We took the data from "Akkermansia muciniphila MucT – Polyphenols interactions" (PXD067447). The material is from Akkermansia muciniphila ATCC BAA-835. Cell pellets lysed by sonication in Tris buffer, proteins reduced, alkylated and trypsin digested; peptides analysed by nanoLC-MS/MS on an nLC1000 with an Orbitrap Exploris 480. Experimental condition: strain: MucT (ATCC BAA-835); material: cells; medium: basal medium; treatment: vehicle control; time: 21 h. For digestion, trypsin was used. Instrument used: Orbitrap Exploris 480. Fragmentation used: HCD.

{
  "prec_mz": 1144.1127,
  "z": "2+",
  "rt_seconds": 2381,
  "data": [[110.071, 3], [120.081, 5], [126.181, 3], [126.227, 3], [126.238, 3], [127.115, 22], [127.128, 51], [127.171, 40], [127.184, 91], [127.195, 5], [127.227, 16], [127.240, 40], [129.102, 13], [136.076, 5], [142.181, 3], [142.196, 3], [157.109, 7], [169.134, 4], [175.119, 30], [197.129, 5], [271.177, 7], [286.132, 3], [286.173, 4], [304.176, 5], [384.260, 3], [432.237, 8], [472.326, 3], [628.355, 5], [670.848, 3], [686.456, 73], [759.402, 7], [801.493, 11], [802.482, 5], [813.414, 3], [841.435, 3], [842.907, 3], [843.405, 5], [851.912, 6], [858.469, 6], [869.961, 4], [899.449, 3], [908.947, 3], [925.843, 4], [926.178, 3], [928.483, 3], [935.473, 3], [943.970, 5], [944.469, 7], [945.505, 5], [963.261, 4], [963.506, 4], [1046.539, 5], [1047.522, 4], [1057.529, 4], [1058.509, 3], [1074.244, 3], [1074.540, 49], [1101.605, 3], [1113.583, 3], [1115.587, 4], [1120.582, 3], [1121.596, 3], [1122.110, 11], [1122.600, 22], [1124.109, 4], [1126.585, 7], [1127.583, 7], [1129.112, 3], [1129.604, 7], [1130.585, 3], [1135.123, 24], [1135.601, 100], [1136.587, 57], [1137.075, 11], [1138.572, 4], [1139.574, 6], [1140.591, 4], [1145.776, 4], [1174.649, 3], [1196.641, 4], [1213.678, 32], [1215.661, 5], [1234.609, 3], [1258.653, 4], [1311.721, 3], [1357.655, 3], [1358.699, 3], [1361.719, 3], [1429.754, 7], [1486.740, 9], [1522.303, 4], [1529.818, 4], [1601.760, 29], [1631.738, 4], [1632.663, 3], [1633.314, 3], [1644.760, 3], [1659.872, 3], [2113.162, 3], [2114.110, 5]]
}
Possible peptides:
1. RFQPVMVSEPSVEDTIAILR (prob. 99%)
Modifications: none
Molecular formula: C101H167N27O31S
Cleavages seen: 13 of 19
Measured neutral mass: 2286.211 Da
Residues the ladder does not order: R1-F2, P4-V5, P10-E13
Assigned peaks: 120.081 = F immonium | 157.109 = y1-H2O | 169.134 = int(PV-CO) | 175.119 = y1 | 197.129 = int(PV) | 271.177 = y2-NH3 | 304.176 = b2 | 384.260 = y3-NH3 | 432.237 = b3 | 472.326 = y4 | 628.355 = b5 | 670.848 = b12-NH3(2+) | 686.456 = y6 | 759.402 = b6 | 801.493 = y7 | 841.435 = b7-NH3 | 842.907 = b15-H2O(2+) | 843.405 = b15-NH3(2+) | 851.912 = b15(2+) | 858.469 = b7 | 899.449 = b16-H2O(2+) | 928.483 = y17(2+) | 935.473 = b17-NH3(2+) | 943.970 = b17(2+) | 944.469 = b17(2+) isotope | 945.505 = b8 | 1057.529 = b9-NH3 | 1074.540 = b9 | 1135.123 = precursor-H2O(2+) | 1135.601 = precursor-NH3(2+) | 1196.641 = y11-NH3 | 1213.678 = y11 | 1429.754 = y13 | 1486.740 = b13 | 1601.760 = b14 | 1659.872 = y15 | 2114.110 = y19-NH3